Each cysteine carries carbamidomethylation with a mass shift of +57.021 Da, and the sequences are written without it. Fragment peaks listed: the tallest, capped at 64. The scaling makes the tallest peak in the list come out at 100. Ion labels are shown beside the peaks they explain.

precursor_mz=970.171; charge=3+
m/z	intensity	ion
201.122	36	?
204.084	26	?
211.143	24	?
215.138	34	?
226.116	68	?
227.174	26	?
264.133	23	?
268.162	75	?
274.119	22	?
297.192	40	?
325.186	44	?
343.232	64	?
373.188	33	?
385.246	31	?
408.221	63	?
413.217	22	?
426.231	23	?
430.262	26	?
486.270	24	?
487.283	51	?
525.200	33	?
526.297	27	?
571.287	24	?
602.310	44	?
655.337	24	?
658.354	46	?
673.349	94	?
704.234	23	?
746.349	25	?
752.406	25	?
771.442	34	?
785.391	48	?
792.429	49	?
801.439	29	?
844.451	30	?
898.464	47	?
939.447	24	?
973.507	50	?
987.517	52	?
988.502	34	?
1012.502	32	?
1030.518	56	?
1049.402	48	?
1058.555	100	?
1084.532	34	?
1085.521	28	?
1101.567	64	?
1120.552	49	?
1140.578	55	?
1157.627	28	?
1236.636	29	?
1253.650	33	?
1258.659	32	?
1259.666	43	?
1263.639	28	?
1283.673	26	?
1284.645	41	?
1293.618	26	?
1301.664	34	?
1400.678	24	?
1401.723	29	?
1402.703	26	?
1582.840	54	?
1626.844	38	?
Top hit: not identified
Observed mass: 2907.491 Da

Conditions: The sample was obtained from Homo sapiens. Saliva from people presenting with symptoms suggestive of tuberculosis was profiled by label-free shotgun proteomics to find candidate diagnostic protein biomarkers. Eleven confirmed TB cases were age-matched with eleven patients with other respiratory diseases, and pooled TB and non-TB samples were also run. Sample details: material: saliva. The protein sample was treated with trypsin for digestion. Instrument: Q Exactive; fragmentation: HCD.